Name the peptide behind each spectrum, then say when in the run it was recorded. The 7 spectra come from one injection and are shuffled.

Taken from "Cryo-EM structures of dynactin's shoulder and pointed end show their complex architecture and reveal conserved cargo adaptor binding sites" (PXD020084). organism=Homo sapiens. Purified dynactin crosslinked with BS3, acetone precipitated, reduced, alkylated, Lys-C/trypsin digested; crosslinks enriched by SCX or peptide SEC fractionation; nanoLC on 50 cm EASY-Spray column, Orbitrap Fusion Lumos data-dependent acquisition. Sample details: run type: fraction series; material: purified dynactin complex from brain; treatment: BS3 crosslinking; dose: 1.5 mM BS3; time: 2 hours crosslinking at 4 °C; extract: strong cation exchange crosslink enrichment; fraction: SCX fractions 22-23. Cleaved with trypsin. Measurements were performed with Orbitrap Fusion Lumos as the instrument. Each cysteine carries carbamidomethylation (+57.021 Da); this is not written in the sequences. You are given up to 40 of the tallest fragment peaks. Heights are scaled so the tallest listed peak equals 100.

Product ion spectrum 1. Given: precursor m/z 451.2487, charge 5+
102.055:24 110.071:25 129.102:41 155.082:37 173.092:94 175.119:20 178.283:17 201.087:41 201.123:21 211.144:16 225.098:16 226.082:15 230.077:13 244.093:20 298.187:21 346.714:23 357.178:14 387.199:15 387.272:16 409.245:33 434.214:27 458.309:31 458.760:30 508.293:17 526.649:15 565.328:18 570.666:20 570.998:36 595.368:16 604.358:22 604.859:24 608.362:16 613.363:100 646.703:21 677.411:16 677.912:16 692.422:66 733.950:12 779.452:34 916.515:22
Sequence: AENDLNELKPLVHSPHAIVR [99%]
Peak labels: 102.055 immonium E; 110.071 immonium H; 173.092 a2; 175.119 y1; 201.087 b2; 211.144 internal PL; 225.098 internal HS; 226.082 internal EN-H2O; 230.077 internal ND; 244.093 internal EN; 298.187 y5++; 346.714 y6++; 357.178 internal LNE; 387.272 y3; 409.245 y11+++; 458.309 y4; 458.760 y8++; 508.293 y9++; 570.666 y15+++; 570.998 y15+++ M+1; 595.368 y5; 604.358 y11-H2O++; 604.859 y11-H2O++ M+1; 608.362 y16+++; 613.363 y11++; 646.703 y17+++; 677.411 y12++; 677.912 y12++ M+1; 692.422 y6; 733.950 y13++; 779.452 y7; 916.515 y8
RT: 41.1 min

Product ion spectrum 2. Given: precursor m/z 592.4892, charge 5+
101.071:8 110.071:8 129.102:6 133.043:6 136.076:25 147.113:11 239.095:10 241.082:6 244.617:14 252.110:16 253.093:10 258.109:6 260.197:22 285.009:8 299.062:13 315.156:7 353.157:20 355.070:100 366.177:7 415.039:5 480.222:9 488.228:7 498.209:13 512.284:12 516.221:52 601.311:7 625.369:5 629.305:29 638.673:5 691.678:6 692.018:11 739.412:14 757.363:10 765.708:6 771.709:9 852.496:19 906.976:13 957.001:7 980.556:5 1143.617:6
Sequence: HNTYLQECTGQREPTYQLNIHDIK [99%]
Peak labels: 101.071 immonium Q; 110.071 immonium H; 129.102 y1-H2O; 133.043 immonium C(cam); 136.076 immonium Y; 147.113 y1; 252.110 b2; 253.093 internal HD; 258.109 internal QE; 260.197 y2; 315.156 b5++; 353.157 b3; 366.177 internal IHD; 480.222 internal NIHD; 488.228 a4; 498.209 b4-H2O; 512.284 y4; 516.221 b4; 601.311 a5; 625.369 y5; 629.305 b5; 691.678 y17+++; 692.018 y17+++ M+1; 739.412 y6; 757.363 b6; 852.496 y7; 957.001 y16++; 980.556 y8; 1143.617 y9
RT: 40.9 min

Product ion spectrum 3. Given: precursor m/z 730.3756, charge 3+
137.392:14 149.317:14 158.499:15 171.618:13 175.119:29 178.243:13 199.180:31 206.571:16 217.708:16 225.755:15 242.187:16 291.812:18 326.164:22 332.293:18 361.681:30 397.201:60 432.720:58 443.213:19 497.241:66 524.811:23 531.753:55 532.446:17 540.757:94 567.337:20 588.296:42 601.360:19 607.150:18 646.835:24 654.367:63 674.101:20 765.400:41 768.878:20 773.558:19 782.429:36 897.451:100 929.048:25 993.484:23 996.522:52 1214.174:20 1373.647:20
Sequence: LREHDAAAESLVDQSAALHR [99%]
Peak labels: 175.119 y1; 326.164 b5++; 361.681 b6++; 397.201 b7++; 432.720 b8++; 497.241 b9++; 531.753 b10-H2O++; 540.757 b10++; 567.337 y5; 588.296 b11-H2O++; 646.835 b12++; 654.367 y6; 765.400 y7-NH3; 782.429 y7; 897.451 y8; 993.484 b9; 996.522 y9
RT: 34.7 min

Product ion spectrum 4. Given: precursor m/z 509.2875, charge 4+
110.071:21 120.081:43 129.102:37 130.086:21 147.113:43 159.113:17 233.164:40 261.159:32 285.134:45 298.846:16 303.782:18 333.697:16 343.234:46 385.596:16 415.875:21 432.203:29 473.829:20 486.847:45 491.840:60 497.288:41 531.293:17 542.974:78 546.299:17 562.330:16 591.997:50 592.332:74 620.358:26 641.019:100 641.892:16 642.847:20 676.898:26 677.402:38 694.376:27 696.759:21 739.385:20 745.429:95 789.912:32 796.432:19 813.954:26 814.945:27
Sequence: IFFHHLDNLRPSLTPVK [99%]
Peak labels: 110.071 immonium H; 120.081 immonium F; 129.102 y1-H2O; 130.086 y1-NH3; 147.113 y1; 233.164 a2; 261.159 b2; 285.134 internal FH; 343.234 y3; 432.203 internal FFH; 497.288 y13+++; 542.974 y14+++; 591.997 y15+++; 592.332 y15+++ M+1; 620.358 y11++; 641.019 y16+++; 676.898 y12++; 677.402 y12++ M+1; 739.385 b12++; 745.429 y13++; 813.954 y14++
RT: 46.3 min

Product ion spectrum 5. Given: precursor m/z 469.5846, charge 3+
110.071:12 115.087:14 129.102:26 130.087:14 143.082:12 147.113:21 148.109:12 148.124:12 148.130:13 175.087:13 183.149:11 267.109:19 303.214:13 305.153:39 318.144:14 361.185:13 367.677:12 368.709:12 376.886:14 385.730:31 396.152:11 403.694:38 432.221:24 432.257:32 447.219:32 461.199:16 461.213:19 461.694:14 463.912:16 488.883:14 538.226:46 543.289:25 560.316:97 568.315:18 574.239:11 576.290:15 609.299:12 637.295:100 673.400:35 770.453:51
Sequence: AAEHEVPLQERK [99%]
Peak labels: 110.071 immonium H; 115.087 a2; 129.102 y1-H2O; 130.087 y1-NH3; 143.082 b2; 147.113 y1; 267.109 internal EH; 303.214 y2; 367.677 b7++; 385.730 y6++; 396.152 internal EHE; 432.257 y3; 463.912 parent-NH3+++; 538.226 b5; 543.289 y4-NH3; 560.316 y4; 568.315 y9++; 609.299 a6; 637.295 b6; 673.400 y5; 770.453 y6
RT: 19.8 min

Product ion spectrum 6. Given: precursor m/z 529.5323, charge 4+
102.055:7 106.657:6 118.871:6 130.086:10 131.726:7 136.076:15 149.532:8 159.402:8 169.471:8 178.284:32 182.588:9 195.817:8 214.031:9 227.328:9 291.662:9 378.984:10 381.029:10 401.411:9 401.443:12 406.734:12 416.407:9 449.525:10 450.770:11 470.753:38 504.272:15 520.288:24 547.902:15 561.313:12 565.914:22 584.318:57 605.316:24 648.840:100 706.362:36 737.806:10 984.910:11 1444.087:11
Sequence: YQRLLHEVQELTTEVEK [99%]
Peak labels: 102.055 immonium E; 130.086 y1-NH3; 136.076 immonium Y; 470.753 b7++; 504.272 y4; 520.288 b8++; 561.313 b4; 584.318 b9++; 605.316 y5; 648.840 b10++; 706.362 y6
RT: 53.8 min

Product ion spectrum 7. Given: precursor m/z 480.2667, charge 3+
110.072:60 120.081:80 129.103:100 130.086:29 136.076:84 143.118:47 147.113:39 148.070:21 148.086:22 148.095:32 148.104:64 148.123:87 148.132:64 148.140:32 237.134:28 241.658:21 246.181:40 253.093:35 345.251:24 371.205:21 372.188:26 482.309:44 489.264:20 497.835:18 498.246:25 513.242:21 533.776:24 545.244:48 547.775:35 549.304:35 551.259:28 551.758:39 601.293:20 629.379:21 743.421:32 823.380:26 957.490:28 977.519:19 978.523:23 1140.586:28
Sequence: KGIYSFNFHVVK [99%]
Peak labels: 110.072 immonium H; 120.081 immonium F; 129.103 y1-H2O; 130.086 y1-NH3; 136.076 immonium Y; 147.113 y1; 237.134 internal HV; 241.658 y4++; 246.181 y2; 345.251 y3; 482.309 y4; 489.264 y8++; 498.246 internal NFHV; 547.775 b9++; 549.304 b5; 629.379 y5; 743.421 y6; 957.490 b8; 977.519 y8; 978.523 y8 M+1; 1140.586 y9
RT: 40.9 min